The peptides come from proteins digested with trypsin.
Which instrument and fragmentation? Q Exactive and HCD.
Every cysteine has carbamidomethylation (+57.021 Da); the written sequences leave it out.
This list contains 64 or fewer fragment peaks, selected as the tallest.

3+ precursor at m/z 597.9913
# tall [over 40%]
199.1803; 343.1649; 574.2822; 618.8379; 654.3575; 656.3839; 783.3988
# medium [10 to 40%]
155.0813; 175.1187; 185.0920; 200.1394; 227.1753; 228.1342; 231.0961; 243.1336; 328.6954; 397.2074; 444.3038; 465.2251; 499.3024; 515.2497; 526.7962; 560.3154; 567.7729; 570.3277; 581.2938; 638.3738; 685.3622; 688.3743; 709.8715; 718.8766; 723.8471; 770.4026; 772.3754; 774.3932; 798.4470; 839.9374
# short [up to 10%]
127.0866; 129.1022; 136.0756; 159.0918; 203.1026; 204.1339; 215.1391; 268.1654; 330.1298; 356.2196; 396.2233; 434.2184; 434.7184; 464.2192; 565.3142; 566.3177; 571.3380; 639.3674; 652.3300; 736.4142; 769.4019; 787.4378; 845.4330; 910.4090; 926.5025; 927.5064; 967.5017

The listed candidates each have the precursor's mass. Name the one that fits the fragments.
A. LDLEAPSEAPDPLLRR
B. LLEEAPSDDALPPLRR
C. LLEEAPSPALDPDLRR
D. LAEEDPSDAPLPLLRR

Answer C: LLEEAPSPALDPDLRR. The counts of b and y ions that match are 3 for A, 10 for B, 12 for C and 3 for D.

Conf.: firm
Fragment assignments: 175.1187 y1, 444.3038 y3, 656.3839 y5, 328.6954 y5 2+, 526.7962 y9 2+, 618.8379 y11 2+, 654.3575 y12 2+, 718.8766 y13 2+, 783.3988 y14 2+, 839.9374 y15 2+, 227.1753 b2, 356.2196 b3, 638.3738 y5-H2O, 709.8715 y13-H2O 2+, 774.3932 y14-H2O 2+, 199.1803 a2, 185.0920 internal PS, 215.1391 internal LE-CO, 243.1336 internal LE, 330.1298 internal EEA, 397.2074 internal PALD, 581.2938 internal PSPALD